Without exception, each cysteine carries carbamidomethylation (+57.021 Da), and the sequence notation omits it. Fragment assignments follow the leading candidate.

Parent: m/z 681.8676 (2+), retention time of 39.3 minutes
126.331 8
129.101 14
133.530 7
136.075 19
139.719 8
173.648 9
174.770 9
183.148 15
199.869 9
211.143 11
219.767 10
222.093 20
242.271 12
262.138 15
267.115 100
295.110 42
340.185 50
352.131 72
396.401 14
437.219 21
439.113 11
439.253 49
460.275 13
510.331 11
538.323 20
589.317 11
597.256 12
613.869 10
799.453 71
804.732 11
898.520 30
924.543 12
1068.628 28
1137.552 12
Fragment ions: y2 +DK (262.14), y4 +VV (460.28), y5 +E (589.32), y7 +PI (799.45), y8 +V (898.52), y10 +GI (1068.63), b2 +MY (295.11), b3 +G (352.13), y1-H2O (129.10), a2 (267.12), int(PI-CO) (183.15), int(PI) (211.14), int(PIE) (340.19), int(VPIE) (439.25), int(PIEVV) (538.32), imm(Y) (136.08)
Putative peptide: MYGIVPIEVVDK
Probability correct: 0.99
Elemental formula: C63H103N13O18S | Calculated monoisotopic mass: 1361.7265 Da | Error: -4.3 ppm | Intensity explained: 73% | Cleavages seen: 7 of 11 | Source protein: Alpha-2-macroglobulin domain protein (Fjoh_1529, A5FJR3) | Location: 1119-1130 | Measured neutral mass: 1361.721 Da | Stretches of unproven order: M1-Y2, P6-I7, D11-K12

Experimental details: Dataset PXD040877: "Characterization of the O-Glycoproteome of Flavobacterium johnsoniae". Material from Flavobacterium johnsoniae UW101 was analysed. Experimental condition: strain: UW101; material: soluble fraction; extract: SDS-PAGE gel bands, trypsin digest. The peptides result from digestion with trypsin. Mass spectrometer: Orbitrap Fusion Lumos.